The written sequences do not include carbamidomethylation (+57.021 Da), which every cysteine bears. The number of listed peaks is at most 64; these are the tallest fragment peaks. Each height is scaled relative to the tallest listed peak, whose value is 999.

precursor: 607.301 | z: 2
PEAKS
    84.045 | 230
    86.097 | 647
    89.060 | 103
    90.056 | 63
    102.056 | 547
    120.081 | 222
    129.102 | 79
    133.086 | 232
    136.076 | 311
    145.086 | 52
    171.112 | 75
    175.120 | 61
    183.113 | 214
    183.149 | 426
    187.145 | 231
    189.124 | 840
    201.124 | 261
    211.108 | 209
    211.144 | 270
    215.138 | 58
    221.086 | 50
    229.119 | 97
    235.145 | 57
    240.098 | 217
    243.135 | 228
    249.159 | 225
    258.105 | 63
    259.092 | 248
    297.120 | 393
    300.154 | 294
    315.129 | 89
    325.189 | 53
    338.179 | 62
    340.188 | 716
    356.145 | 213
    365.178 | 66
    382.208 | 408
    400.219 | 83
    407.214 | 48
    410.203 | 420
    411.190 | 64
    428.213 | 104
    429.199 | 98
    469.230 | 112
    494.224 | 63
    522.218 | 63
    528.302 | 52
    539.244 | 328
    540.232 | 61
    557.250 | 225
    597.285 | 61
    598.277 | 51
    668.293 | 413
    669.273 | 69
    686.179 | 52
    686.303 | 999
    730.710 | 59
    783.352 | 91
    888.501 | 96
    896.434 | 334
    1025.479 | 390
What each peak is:
686.303 b(6)
189.124 y(2)
340.188 EPI internal
86.097 L/I immonium
102.056 a(1)
183.149 PI-28 internal
410.203 b(4)-18
668.293 b(6)-18
297.120 b(3)-18
1025.479 b(9)
896.434 b(8)
539.244 b(5)-18
300.154 y(3)-18
211.144 PI internal
201.124 EV-28 internal
259.092 EE internal
84.045 E-18 immonium
243.135 LE internal
557.250 b(5)
240.098 b(2)-18
356.145 EEP internal
211.108 EV-18 internal
469.230 LEEP internal
428.213 b(4)
429.199 GLEE internal
229.119 EV internal
783.352 b(7)
315.129 b(3)
400.219 a(4)
171.112 y(2)-18
669.273 b(6)-17
411.190 b(4)-17
258.105 b(2)
90.056 y(1)
540.232 b(5)-17
215.138 LE-28 internal
528.302 y(5)
Leading candidate: EQGLEEPIEVA (0.99)
PTMs: none; Calculated mass: 1212.5874 Da; Matched intensity: 77%; Backbone bonds with an ion: 9 of 10; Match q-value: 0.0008; From protein: Pyruvate decarboxylase (BJF96_g10023, A0A2J8D0J1); Residues: 6-16; Protein's organism: Verticillium dahliae

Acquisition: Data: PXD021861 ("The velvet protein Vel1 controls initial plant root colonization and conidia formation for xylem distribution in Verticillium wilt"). The biological material was derived from Verticillium dahliae JR2. The study characterises the four velvet proteins of the plant-pathogenic fungus Verticillium dahliae (Vel1, Vel2, Vel3, Vos1) in development, secondary metabolism and tomato infection. For the proteomics part, GFP-tagged velvet proteins were affinity-purified from vegetative mycelium with GFP-Trap beads and compared with free GFP and wild-type controls to find interaction partners. The sample: strain: JR2; material: mycelium; medium: potato dextrose medium; time: 72 h growth; extract: GFP-Trap affinity pull-down. Digestion: trypsin. Acquired on Q Exactive HF. Fragments with a clear isotope pattern were recalculated as singly charged ions.